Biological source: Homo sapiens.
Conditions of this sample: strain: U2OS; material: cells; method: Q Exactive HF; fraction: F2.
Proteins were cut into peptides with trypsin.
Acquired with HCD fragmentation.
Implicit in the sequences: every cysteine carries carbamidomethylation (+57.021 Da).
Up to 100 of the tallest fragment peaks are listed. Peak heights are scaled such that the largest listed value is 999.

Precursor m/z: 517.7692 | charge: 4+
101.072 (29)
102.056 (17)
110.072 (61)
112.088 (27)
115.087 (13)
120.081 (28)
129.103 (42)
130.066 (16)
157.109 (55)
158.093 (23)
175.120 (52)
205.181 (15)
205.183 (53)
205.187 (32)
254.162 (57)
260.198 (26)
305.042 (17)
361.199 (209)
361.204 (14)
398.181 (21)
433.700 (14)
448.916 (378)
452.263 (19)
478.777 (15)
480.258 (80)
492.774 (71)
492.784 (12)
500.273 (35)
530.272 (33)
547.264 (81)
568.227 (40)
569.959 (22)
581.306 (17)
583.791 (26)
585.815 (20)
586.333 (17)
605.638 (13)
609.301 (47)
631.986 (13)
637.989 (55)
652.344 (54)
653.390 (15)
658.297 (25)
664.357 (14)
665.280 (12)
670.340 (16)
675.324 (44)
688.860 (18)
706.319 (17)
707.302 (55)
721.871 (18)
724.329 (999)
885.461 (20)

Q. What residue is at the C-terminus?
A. That is arginine (R).

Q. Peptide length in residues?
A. A total of 16 residues.

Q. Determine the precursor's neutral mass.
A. That works out to 2067.048 Da: (m/z − 1.00728) × 4.

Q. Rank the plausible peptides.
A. RPPEEDFRRPLQGEWR
ID confidence: 0.99

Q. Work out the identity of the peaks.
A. {"724.329": "b6", "448.916": "y10(3+)", "361.199": "y2", "547.264": "y4", "480.258": "b4", "254.162": "b2", "707.302": "b6-NH3", "637.989": "y15(3+)", "157.109": "y1-H2O", "175.120": "y1", "609.301": "b5", "675.324": "y5", "568.227": "internal PPEED", "530.272": "y12(3+)", "101.072": "immonium Q", "120.081": "immonium F", "112.088": "immonium R-NH3", "583.791": "b9-NH3(2+)", "658.297": "y5-NH3", "158.093": "y1-NH3", "569.959": "b14(3+)", "885.461": "y7", "452.263": "a4", "721.871": "y11-NH3(2+)", "688.860": "b11-NH3(2+)", "102.056": "immonium E", "581.306": "a5", "706.319": "b6-H2O", "664.357": "y10-NH3(2+)", "631.986": "b15(3+)", "605.638": "y14(3+)"}

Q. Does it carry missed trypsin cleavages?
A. missed=1; after R8.

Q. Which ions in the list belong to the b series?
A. b2, b4, b5, b6, b14 and b15.

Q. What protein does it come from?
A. RNA-binding protein 12B (RBM12B, Q8IXT5), residues 677 to 692.

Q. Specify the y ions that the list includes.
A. y1, y2, y4, y5, y7, y10, y12, y14 and y15.